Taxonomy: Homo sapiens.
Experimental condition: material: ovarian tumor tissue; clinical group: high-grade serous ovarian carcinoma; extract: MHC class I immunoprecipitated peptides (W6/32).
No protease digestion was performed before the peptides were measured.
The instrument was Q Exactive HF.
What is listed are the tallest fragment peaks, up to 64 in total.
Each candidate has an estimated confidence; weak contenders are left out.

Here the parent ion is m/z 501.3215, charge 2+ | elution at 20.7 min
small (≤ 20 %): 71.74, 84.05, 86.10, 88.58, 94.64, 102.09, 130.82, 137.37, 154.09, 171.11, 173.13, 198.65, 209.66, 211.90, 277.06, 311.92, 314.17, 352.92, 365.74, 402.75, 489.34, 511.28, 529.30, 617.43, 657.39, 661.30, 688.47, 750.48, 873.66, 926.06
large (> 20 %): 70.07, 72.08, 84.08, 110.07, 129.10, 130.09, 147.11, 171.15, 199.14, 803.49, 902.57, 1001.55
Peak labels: y1 = 147.11, y4 = 489.34, y5 = 617.43, y6 = 688.47, y7 = 803.49, y8 = 902.57, b2 = 199.14, b3 = 314.17, y1-18 = 129.10, y1-17 = 130.09, a2 = 171.15, V immonium = 72.08, K-17 immonium = 84.08, L/I immonium = 86.10
Sequences that fit:
1. VVDAKTLKK (secure, 99%)
Molecular formula: C45H84N12O13 | Backbone bonds with an ion: 6 of 8 | Protein match: X-ray repair cross-complementing protein 5 (XRCC5, P13010) | Protein positions: 278-286 | Taxon: Homo sapiens | Observed mass: 1000.628 Da